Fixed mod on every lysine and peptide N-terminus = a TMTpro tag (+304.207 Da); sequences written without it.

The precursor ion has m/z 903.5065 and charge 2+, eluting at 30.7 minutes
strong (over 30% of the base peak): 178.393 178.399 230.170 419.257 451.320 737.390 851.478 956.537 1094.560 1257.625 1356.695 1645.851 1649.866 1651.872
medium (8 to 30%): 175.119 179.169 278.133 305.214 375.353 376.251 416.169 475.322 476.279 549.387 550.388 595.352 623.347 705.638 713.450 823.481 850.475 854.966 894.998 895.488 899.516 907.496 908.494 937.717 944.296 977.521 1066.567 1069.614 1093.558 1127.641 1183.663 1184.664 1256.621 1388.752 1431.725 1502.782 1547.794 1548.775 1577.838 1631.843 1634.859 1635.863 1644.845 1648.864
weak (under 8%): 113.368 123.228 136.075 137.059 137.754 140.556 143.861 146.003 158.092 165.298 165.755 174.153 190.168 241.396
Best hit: NGFGGIGGEYVK
Reliability: 99%
Mods: only the fixed ones
Formula: C70[13C]14H130N16[15N]4O23
Monoisotopic mass: 1804.9969 Da
Cleavages seen: 9 of 11
From protein: Dihydroorotate dehydrogenase (fumarate) (URA1, P28272)
Protein positions: 217-228
Stretches of unproven order: G8-E9
Fragment ions: 136.08: imm Y; 305.21: intact tag; 419.26: b1; 451.32: y1; 476.28: b2; 550.39: y2; 595.35: a3; 623.35: b3; 713.45: y3; 737.39: b5; 850.48: b6; 895.00: parent-NH3²⁺; 899.52: y5; 907.50: b7; 908.49: b7 iso1; 956.54: y6; 1069.61: y7; 1093.56: b9; 1183.66: y9; 1184.66: y9 iso1; 1256.62: b10

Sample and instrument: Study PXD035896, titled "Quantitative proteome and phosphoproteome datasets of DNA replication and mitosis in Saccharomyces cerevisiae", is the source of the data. Sample species: Saccharomyces cerevisiae. Recorded for this sample: strain: W303; material: cells; genotype: wild type; medium: YEPD (yeast extract, peptone, glucose); method: TMT isobaric labelling. Enzyme used for proteolysis: trypsin. Peptide fragmentation: HCD.